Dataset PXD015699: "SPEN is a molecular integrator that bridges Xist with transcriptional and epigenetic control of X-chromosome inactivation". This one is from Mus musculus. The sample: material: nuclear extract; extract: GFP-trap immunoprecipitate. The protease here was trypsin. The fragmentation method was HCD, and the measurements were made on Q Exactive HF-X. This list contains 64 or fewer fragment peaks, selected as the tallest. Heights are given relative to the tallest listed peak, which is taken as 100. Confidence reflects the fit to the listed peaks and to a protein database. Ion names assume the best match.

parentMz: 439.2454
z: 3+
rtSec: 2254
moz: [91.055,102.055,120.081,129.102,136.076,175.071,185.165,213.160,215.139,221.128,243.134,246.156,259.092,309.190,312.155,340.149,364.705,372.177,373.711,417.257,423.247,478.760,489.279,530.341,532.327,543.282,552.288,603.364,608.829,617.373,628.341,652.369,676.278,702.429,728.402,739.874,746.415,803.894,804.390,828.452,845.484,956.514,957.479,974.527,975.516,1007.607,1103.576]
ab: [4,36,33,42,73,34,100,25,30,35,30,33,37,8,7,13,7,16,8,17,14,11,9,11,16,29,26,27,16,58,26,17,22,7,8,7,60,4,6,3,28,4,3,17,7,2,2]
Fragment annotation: 102.055 (imm E), 129.102 (y1-18), 185.165 (a2), 213.160 (b2), 215.139 (LE-28 internal), 243.134 (LE internal), 259.092 (EE internal), 309.190 (y5^2), 364.705 (y6-18^2), 372.177 (LEE internal), 373.711 (y6^2), 417.257 (y3), 423.247 (y7^2), 478.760 (y8-18^2), 530.341 (y4), 543.282 (y9-18^2), 552.288 (y9^2), 608.829 (y10^2), 617.373 (y5), 728.402 (y6-18), 746.415 (y6), 828.452 (y7-17), 845.484 (y7), 956.514 (y8-18), 974.527 (y8), 1103.576 (y9)
First choice: VLEEVESLNRK - confident, 99%
Mods: none
Calculated mass: 1314.7143 Da
Mass error: +0.0 ppm
Protein's organism: Mus musculus
Residues whose order the peaks leave open: N9-K11